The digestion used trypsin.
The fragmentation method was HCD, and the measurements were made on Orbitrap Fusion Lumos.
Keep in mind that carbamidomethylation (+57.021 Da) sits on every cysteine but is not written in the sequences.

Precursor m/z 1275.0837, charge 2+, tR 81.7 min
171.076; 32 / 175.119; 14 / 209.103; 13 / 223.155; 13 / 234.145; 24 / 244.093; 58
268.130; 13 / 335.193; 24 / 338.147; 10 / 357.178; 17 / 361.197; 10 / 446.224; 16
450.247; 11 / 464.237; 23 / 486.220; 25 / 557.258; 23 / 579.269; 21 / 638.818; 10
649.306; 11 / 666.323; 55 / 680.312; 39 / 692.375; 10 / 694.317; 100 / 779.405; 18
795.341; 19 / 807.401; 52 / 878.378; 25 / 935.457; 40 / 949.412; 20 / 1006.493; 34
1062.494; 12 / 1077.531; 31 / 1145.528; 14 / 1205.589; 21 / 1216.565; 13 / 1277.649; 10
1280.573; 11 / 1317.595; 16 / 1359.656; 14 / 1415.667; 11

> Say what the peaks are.
234.145 [y2 +SK]; 335.193 [y3 +T]; 464.237 [y4 +E]; 579.269 [y5 +D]; 680.312 [y6 +T]; 795.341 [y7 +D]; 244.093 [b2 +DQ]; 357.178 [b3 +L]; 486.220 [b4 +E]; 557.258 [b5 +A]; 694.317 [b6 +H]; 807.401 [b7 +I]; 935.457 [b8 +Q]; 1006.493 [b9 +A]; 1077.531 [b10 +A]; 1205.589 [b11 +Q]; 638.818 [b12++ +A]; 446.224 [y4-H2O]; 878.378 [y8-CH4SO]; 949.412 [y9-CH4SO]; 1062.494 [y10-CH4SO]; 1280.573 [y12-CH4SO]; 666.323 [a6]; 779.405 [a7]; 209.103 [internal AH]; 338.147 [internal EAH]; 450.247 [internal AHIQ]

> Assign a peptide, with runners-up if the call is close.
1. DQLEAHIQAAQAM[Oxidation]LAM[Oxidation]DTDETSK: near certain, 99%